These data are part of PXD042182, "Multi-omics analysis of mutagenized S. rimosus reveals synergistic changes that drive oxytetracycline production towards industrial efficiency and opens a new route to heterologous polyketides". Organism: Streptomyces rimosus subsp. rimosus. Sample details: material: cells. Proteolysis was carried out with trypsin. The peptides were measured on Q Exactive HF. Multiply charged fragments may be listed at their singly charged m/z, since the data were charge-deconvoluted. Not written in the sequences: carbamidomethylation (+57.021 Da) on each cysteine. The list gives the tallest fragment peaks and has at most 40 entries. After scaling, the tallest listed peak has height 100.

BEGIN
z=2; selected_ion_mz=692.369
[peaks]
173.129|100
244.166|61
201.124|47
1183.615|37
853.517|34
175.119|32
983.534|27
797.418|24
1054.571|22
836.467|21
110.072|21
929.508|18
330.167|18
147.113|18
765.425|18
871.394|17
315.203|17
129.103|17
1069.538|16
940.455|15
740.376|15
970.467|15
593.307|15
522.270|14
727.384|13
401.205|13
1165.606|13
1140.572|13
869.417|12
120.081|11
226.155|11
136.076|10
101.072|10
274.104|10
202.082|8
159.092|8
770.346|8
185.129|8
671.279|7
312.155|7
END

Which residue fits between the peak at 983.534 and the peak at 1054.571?
The gap amounts to 71.037; the matching residue is alanine (A) at residue mass 71.037.

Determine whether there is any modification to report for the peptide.
Negative.

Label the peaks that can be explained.
  147.113 y(1) +K
  244.166 y(2) +P
  315.203 y(3) +A
  765.425 y(7)
  836.467 y(8) +A
  983.534 y(9) +F
  1054.571 y(10) +A
  1183.615 y(11) +E
  201.124 b(2) +TV
  330.167 b(3) +E
  401.205 b(4) +A
  871.394 b(8)
  970.467 b(9) +V
  1069.538 b(10) +V
  1140.572 b(11) +A
  129.103 y(1)-H2O
  226.155 y(2)-H2O
  1165.606 y(11)-H2O
  312.155 b(3)-H2O
  173.129 a(2)
  110.072 imm H
  120.081 imm F

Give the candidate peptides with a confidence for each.
1) TVEAFAHDVVAPK [99%]

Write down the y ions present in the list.
y1, y2, y3, y7, y8, y9, y10 and y11.